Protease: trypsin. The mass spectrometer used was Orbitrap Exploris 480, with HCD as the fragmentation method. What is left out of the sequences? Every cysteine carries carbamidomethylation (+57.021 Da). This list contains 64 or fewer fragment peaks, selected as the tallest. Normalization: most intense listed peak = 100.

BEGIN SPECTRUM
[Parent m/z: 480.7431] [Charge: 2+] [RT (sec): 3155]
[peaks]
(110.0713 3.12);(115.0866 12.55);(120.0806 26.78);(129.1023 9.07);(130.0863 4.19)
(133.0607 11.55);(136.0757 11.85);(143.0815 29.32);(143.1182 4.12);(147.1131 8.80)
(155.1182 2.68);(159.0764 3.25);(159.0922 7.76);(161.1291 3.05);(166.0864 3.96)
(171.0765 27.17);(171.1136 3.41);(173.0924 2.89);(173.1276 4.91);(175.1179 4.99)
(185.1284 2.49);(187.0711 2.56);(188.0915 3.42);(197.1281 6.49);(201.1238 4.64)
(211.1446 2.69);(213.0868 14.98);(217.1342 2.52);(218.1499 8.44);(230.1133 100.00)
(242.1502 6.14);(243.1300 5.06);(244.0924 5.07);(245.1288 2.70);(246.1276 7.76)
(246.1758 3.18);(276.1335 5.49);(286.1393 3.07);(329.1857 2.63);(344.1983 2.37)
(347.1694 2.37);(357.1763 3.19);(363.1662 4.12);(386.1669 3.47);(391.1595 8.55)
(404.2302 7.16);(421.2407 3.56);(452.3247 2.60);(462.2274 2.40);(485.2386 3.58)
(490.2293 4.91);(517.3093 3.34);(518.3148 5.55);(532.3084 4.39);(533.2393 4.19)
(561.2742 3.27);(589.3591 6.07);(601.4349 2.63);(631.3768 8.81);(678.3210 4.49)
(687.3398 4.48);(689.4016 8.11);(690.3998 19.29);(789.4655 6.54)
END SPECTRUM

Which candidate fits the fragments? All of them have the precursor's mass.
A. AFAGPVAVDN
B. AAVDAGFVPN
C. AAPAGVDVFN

The answer is B. How many b and y ions match? 2 for A, 7 for B and 2 for C.

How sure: 99%
Peak identities: 115.0866 a2; 120.0806 immonium F; 133.0607 y1; 143.0815 b2; 143.1182 AV-CO internal; 159.0764 DA-CO internal; 171.1136 AV internal; 187.0711 DA internal; 197.1281 VP internal; 213.0868 y2-NH3; 230.1133 y2; 242.1502 b3; 244.0924 DAG internal; 276.1335 AGF internal; 286.1393 AVD internal; 329.1857 y3; 344.1983 FVP internal; 357.1763 b4; 391.1595 DAGF internal; 485.2386 b6